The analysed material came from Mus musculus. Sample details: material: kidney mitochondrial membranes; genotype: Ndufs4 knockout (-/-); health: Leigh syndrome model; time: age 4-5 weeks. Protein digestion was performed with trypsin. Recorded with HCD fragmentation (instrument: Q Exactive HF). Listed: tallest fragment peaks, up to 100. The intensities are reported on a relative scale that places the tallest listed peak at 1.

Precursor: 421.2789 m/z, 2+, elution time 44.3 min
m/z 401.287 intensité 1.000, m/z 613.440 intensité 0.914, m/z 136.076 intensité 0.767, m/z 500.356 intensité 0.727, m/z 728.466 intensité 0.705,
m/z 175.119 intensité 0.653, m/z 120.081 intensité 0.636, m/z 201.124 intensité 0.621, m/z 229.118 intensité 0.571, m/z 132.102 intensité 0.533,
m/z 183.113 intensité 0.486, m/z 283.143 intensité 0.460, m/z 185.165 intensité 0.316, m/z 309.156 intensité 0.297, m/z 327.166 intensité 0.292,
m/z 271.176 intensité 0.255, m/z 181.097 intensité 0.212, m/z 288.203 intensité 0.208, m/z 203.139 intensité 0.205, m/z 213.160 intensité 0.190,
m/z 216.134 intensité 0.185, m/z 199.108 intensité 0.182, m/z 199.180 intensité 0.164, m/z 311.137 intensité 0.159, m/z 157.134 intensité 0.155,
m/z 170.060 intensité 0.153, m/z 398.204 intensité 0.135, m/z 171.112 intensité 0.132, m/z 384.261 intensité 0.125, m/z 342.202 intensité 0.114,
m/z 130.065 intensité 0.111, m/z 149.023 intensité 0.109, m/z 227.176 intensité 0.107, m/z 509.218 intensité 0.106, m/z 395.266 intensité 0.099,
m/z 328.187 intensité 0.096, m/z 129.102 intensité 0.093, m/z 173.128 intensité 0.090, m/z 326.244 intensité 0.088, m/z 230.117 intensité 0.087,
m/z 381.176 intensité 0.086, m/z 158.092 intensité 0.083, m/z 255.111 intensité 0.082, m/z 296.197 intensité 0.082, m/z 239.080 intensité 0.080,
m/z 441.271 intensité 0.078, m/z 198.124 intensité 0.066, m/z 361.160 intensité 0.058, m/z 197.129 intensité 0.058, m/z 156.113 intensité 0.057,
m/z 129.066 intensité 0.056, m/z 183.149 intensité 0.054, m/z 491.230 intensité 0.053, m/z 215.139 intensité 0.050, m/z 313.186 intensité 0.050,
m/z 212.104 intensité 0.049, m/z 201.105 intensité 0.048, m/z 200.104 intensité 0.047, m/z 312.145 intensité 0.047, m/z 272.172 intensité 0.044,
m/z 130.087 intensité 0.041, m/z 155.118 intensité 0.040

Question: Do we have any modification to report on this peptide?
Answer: Negative.

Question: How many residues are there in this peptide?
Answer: Its length is 7 residues.

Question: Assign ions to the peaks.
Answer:
y3 401.29
y5 613.44
y4 500.36
y6 728.47
y1 175.12
a2 201.12
b2 229.12
internal-LV-28 185.17
y2-17 271.18
y2 288.20
internal-LV 213.16
internal-II-28 199.18
y3-17 384.26
b3 342.20
internal-II 227.18
internal-DLV 328.19
internal-LVI 326.24
y1-17 158.09
b4 441.27

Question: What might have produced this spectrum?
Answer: LDLVIIR, probability 99%